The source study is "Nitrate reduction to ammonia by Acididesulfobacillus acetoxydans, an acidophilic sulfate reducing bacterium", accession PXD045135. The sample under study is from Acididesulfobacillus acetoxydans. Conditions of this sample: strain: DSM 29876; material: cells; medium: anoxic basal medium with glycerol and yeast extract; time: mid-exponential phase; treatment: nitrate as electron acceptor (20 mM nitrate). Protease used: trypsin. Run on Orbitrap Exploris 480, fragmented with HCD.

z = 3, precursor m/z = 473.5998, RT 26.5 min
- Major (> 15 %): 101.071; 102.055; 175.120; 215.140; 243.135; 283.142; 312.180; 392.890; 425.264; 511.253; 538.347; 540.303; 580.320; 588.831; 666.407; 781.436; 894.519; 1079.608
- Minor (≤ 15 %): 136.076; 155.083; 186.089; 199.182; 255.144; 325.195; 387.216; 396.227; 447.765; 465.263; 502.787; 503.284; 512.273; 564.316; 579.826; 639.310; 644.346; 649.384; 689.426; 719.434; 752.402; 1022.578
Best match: IEPGQLDQLLHR
Assignment confidence: 99%
PTMs: none
Molecular formula: C62H103N19O19
Matched intensity: 92%
Cleavages seen: 10 of 11
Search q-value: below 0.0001
From protein: Pyruvate, phosphate dikinase (DEACI_1288, A0A8S0X7P4)
Location: 366-377
Neutral mass: 1417.778 Da
Marked peaks: 101.071 imm(Q); 102.055 imm(E); 155.083 int(PG); 175.120 y1; 186.089 int(GQ); 215.140 a2; 243.135 b2; 283.142 int(PGQ); 312.180 y2; 325.195 y5-NH3++; 392.890 y10+++; 396.227 int(PGQL); 425.264 y3; 447.765 y7++; 502.787 y8-H2O++; 503.284 y8-NH3++; 511.253 int(PGQLD); 538.347 y4; 540.303 y9++; 579.826 y10-H2O++; 580.320 y10-NH3++; 588.831 y10++; 639.310 int(PGQLDQ); 644.346 y11-H2O++; 649.384 y5-NH3; 666.407 y5; 781.436 y6; 894.519 y7; 1022.578 y8; 1079.608 y9